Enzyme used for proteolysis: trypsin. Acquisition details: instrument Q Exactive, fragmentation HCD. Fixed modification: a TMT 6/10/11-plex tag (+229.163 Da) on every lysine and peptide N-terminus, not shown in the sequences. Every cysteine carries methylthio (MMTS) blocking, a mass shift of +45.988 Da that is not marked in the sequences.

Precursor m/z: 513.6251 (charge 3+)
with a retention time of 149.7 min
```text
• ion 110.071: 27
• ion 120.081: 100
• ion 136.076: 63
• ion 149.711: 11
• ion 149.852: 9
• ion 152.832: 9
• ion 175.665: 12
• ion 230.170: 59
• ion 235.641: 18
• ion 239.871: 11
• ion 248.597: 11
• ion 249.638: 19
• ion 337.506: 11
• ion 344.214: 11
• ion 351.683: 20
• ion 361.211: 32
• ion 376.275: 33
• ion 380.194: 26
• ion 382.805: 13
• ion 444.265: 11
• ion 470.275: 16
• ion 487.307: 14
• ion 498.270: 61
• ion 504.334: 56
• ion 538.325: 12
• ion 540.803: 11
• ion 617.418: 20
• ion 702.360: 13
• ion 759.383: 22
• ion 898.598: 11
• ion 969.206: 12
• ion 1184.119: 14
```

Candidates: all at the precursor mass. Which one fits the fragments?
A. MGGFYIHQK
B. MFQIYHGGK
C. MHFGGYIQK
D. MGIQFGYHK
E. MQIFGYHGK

C, peptide MHFGGYIQK. b and y ions with a match: 3 for A, 2 for B, 10 for C, 2 for D and 2 for E.

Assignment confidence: confident, 99%
Ions assigned: {"imm. F": 120.081, "imm. Y": 136.076, "b2": 498.270, "cleaved tag": 230.170, "y2": 504.334, "y1": 376.275, "b1": 361.211, "imm. H": 110.071, "b5++": 380.194, "b5": 759.383, "b4++": 351.683, "y3": 617.418, "b2++": 249.638, "a2": 470.275, "y2-NH3": 487.307, "b4": 702.360}